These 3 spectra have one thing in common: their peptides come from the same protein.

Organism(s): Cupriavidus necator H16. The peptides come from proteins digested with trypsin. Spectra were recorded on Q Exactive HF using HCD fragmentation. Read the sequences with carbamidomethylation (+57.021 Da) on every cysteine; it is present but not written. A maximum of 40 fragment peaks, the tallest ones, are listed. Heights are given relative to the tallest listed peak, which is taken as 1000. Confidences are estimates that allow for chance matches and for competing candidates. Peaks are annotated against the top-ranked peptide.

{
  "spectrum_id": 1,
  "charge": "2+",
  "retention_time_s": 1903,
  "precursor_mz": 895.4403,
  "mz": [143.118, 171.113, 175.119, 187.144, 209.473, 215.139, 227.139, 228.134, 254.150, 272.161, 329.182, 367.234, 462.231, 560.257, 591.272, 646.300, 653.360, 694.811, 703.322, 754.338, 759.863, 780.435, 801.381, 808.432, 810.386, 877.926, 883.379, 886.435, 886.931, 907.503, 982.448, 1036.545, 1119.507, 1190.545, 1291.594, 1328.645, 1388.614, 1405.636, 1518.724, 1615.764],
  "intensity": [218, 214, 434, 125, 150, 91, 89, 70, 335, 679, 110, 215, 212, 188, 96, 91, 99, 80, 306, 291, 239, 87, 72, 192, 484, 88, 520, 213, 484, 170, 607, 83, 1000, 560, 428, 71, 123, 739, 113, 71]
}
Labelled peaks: 175.119 = y1 +R | 462.231 = y4 +TAN(deam) | 591.272 = y5 +E | 754.338 = y6 +Y | 883.379 = y7 +E | 982.448 = y8 +V | 1119.507 = y9 +H | 560.257 = y9 2+ | 1190.545 = y10 +A | 1291.594 = y11 +T | 646.300 = y11 2+ | 1405.636 = y12 +N | 703.322 = y12 2+ | 1518.724 = y13 +I | 759.863 = y13 2+ | 810.386 = y14 2+ +T | 171.113 = b2 +GI | 272.161 = b3 +T | 808.432 = b8 | 907.503 = b9 +V | 1036.545 = b10 +E | 1328.645 = b12 +YE | 1615.764 = b15 +TAN(deam) | 1388.614 = y12-NH3 | 694.811 = y12-NH3 2+ | 801.381 = y14-H2O 2+ | 254.150 = b3-H2O | 367.234 = b4-H2O | 653.360 = b7-H2O | 143.118 = a2 | 780.435 = a8 | 886.435 = prec-H2O 2+ | 886.931 = prec-NH3 2+ | 187.144 = internal-IT-CO | 215.139 = internal-IT | 228.134 = internal-IN | 329.182 = internal-TIN
Peptide call: GITINTAHVEYETAN(deam)R
Chance of being right: 98%

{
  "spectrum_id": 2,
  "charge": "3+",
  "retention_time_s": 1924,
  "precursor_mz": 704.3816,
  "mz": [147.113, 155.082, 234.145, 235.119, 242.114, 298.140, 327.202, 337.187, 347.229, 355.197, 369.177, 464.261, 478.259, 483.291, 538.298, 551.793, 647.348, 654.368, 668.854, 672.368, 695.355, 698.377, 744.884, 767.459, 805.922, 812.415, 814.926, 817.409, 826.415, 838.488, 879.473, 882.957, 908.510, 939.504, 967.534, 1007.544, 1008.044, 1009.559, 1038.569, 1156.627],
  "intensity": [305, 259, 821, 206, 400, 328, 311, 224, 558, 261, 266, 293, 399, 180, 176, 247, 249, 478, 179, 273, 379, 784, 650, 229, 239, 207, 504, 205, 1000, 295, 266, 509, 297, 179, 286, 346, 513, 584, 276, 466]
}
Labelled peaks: 147.113 = y1 +K | 234.145 = y2 +S | 347.229 = y3 +L | 908.510 = y8 | 1009.559 = y9 +T | 1156.627 = y10 +F | 647.348 = y11 2+ +H | 814.926 = y14 2+ +PHT | 1007.544 = y18 2+ | 155.082 = b2 +PG | 242.114 = b3 +S | 355.197 = b4 +I | 483.291 = b5 +K | 478.259 = b9 2+ | 551.793 = b10 2+ +F | 695.355 = b13 2+ +TGE | 744.884 = b14 2+ +V | 826.415 = b15 2+ +Y | 882.957 = b16 2+ +I | 939.504 = b17 2+ +L | 805.922 = y14-H2O 2+ | 337.187 = b4-H2O | 817.409 = b15-H2O 2+ | 327.202 = a4 | 698.377 = prec-H2O 3+ | 235.119 = internal-PH | 464.261 = internal-KPHT | 1008.044 = y18 2+ isotope
Peptide call: PGSIKPHTHFTGEVYILSK
Chance of being right: 99%

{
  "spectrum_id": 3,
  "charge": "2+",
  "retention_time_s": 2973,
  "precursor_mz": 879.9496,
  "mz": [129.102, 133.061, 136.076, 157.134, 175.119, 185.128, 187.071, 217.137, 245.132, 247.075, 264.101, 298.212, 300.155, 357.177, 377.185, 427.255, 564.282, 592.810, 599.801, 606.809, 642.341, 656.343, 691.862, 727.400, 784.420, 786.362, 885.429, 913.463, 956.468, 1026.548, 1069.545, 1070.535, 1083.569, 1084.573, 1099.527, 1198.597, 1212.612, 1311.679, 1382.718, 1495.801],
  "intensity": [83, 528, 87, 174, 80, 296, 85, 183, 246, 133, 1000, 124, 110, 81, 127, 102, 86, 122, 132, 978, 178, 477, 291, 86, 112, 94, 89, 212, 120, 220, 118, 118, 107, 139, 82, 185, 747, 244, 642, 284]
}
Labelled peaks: 133.061 = y1 +N | 264.101 = y2 +M | 377.185 = y3 +I | 185.128 = b2 +LA | 298.212 = b3 +L | 427.255 = b4 +E | 727.400 = b7 +GDK | 784.420 = b8 +G | 913.463 = b9 +E | 1026.548 = b10 +L | 1083.569 = b11 +G | 1212.612 = b12 +E | 606.809 = b12 2+ | 1311.679 = b13 +V | 656.343 = b13 2+ | 1382.718 = b14 +A | 691.862 = b14 2+ | 1495.801 = b15 +I | 247.075 = y2-NH3 | 157.134 = a2 | 187.071 = internal-EG | 217.137 = internal-IM-CO | 245.132 = internal-IM | 300.155 = internal-LEG | 357.177 = internal-GELG | 1084.573 = b11 isotope
Peptide call: LALEGDKGELGEVAIMN
Chance of being right: 99%

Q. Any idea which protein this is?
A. Elongation factor Tu (tuf1, Q0K5Z9).

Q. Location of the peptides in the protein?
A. GITINTAHVEYETANR (60-75), LALEGDKGELGEVAIMN (177-193), PGSIKPHTHFTGEVYILSK (298-316).

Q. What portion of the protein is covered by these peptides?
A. Residues covered: 52; residues in the protein: 396; coverage: 13%.